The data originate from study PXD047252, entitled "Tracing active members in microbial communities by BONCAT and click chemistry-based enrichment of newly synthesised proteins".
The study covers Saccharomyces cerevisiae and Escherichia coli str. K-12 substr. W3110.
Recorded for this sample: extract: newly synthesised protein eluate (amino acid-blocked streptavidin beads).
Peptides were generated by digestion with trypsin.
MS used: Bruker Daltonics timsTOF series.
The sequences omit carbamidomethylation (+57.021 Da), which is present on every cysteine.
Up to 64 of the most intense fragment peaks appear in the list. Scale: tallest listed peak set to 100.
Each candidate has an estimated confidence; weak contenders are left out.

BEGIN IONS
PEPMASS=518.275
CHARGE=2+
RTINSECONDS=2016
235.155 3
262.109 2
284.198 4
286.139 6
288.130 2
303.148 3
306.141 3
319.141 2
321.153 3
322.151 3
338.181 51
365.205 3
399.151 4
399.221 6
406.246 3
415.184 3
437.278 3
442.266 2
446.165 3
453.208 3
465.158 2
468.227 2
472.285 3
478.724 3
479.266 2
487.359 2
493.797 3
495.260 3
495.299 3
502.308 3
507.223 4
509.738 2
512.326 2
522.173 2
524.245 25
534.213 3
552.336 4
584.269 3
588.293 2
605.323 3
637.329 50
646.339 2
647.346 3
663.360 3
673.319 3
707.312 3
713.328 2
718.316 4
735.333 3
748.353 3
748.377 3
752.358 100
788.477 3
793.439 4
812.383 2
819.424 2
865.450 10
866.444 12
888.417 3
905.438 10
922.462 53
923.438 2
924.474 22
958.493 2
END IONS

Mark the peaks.
| m/z | ion |
|---|---|
| 338.181 | y2+ |
| 453.208 | y3+ |
| 524.245 | y4+ |
| 637.329 | y5+ |
| 752.358 | y6+ |
| 865.450 | y7+ |
| 922.462 | y8+ |
| 284.198 | b3+ |
| 399.221 | b4+ |
| 321.153 | y2-NH3+ |
| 507.223 | y4-NH3+ |
| 735.333 | y6-NH3+ |
| 905.438 | y8-NH3+ |
| 286.139 | GID internal |
| 415.184 | DIAD internal |

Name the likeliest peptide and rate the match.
{"LGIDIADYR": "almost certain"}

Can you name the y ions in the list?
y2, y3, y4, y5, y6, y7 and y8.

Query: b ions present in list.
b3 and b4.